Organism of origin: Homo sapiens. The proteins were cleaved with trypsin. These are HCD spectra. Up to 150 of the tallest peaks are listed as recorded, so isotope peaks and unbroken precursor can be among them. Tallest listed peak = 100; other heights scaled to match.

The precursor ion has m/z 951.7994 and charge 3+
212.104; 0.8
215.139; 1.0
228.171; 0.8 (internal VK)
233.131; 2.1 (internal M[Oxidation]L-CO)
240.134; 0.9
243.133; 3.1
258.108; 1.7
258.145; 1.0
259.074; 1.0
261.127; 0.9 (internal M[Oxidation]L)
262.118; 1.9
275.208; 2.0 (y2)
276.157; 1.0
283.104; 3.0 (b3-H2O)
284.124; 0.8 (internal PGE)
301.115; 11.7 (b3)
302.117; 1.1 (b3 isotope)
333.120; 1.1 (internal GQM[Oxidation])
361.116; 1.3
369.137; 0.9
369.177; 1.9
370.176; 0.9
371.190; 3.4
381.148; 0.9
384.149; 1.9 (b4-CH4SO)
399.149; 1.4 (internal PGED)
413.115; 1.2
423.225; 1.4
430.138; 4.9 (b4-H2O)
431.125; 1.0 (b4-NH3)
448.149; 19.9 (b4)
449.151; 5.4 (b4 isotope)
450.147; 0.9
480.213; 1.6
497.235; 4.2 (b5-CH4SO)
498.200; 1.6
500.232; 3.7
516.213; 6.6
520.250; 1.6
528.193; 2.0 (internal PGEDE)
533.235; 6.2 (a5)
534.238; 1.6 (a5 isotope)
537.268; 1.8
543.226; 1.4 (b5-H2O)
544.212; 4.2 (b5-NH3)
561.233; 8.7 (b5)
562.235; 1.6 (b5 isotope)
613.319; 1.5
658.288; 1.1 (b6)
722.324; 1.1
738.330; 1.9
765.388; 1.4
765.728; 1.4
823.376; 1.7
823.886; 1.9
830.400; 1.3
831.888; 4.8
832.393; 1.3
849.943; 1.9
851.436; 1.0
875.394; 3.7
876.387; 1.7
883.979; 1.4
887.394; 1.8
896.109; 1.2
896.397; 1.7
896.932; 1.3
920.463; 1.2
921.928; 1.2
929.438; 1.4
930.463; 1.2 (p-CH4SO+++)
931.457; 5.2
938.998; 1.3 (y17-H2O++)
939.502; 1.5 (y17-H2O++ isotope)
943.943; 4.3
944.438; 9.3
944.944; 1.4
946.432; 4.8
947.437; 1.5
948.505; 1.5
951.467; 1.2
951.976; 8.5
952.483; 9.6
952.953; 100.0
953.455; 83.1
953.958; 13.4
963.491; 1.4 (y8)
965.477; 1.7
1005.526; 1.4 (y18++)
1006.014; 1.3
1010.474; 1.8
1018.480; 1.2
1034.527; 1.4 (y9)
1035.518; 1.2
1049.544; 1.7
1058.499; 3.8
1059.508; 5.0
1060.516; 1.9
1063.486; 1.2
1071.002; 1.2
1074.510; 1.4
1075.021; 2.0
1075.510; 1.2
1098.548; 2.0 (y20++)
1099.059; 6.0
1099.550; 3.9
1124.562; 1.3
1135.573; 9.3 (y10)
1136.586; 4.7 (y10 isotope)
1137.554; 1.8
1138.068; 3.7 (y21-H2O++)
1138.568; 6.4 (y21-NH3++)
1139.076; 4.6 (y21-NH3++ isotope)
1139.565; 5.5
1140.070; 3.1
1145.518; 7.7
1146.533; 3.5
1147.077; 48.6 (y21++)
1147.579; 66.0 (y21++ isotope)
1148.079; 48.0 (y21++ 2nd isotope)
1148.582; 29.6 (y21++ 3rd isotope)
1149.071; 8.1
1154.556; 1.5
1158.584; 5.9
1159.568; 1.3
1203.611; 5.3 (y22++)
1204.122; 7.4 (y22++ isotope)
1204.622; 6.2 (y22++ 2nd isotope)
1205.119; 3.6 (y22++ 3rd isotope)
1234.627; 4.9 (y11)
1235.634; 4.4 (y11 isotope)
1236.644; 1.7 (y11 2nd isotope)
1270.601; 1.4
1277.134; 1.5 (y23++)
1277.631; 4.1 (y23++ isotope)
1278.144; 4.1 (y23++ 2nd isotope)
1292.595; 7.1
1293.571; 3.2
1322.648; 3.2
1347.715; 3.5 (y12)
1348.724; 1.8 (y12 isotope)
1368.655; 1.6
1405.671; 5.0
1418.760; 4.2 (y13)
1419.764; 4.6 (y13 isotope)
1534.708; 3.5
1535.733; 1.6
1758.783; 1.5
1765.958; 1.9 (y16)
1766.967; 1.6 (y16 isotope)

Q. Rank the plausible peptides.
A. DGQM[Oxidation]LPGEDEPLHALVTANTMENVKK, 99%

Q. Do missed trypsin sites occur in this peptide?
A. Yes, 1: after K25.

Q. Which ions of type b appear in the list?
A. b3, b4, b5 and b6.

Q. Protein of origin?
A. Splicing factor 1 (SF1, Q15637), residues 192 to 217.